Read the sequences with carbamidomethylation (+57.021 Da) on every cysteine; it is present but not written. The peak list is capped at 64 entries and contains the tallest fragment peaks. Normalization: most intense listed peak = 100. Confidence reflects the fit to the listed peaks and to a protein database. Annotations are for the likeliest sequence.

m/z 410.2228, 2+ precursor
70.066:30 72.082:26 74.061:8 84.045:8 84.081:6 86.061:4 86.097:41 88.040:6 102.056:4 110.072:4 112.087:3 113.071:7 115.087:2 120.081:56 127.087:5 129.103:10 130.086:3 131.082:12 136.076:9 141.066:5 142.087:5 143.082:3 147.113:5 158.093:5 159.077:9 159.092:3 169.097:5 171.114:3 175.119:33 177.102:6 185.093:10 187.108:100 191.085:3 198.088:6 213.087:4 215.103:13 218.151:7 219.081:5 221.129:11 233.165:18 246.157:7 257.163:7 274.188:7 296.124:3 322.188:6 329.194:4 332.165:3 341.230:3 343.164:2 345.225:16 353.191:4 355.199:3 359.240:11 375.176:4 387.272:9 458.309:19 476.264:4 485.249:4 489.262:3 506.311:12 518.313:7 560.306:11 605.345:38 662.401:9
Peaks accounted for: 175.119 -> y1, 274.188 -> y2, 387.272 -> y3, 518.313 -> y4, 605.345 -> y5, 215.103 -> b2, 158.093 -> y1-NH3, 257.163 -> y2-NH3, 88.040 -> a1, 187.108 -> a2, 191.085 -> internal SM-CO, 219.081 -> internal SM, 332.165 -> internal SMI, 72.082 -> imm V, 86.097 -> imm L/I, 112.087 -> imm R-NH3
Likeliest peptide: DVSMIVR
Est. probability: 99%
PTMs: none; Theoretical neutral mass: 818.4320 Da; Mass error: -1.2 ppm; Intensity explained: 44%; Cleavages seen: 5 of 6; From protein: Uncharacterized protein (FRAAL6236, Q0RCG5); Location: 124-130; Organism: Frankia alni; Order not fixed by the main ion series: D1-V2

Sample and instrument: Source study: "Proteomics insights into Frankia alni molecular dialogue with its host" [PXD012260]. Origin (species): Frankia alni ACN14a. Sample conditions: strain: ACN14a. Digested with trypsin. Spectrometer: Q Exactive.